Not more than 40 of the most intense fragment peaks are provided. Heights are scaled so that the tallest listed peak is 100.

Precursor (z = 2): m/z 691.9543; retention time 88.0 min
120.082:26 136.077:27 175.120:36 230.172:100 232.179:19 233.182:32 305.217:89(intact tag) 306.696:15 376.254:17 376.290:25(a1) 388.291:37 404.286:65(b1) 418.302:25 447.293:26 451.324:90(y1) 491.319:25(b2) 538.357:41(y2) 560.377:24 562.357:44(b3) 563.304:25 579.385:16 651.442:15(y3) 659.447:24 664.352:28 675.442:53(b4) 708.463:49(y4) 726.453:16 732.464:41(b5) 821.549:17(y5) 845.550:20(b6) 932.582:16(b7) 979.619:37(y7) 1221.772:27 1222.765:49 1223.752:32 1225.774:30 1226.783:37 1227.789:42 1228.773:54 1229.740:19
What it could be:
- (tmtpro)-VSALGLSK(tmtpro) [0.99]
Modified residues: a TMTpro tag on the N-terminus and a TMTpro tag on K8; Formula: C50[13C]14H113N11[15N]4O17; Calculated monoisotopic mass: 1381.8790 Da; Explained intensity: 45%; Backbone bonds with an ion: 7 of 7; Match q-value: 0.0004

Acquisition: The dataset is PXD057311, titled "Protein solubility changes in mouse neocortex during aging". The sample was taken from Mus musculus. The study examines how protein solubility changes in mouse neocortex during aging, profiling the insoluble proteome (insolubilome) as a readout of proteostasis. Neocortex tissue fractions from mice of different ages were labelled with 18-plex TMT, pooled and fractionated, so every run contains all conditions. Conditions of this sample: run type: fraction series; material: neocortex; fraction: basic pH fraction 30. Peptides were produced with trypsin as the protease. Instrument: Orbitrap Exploris 480; fragmentation: HCD.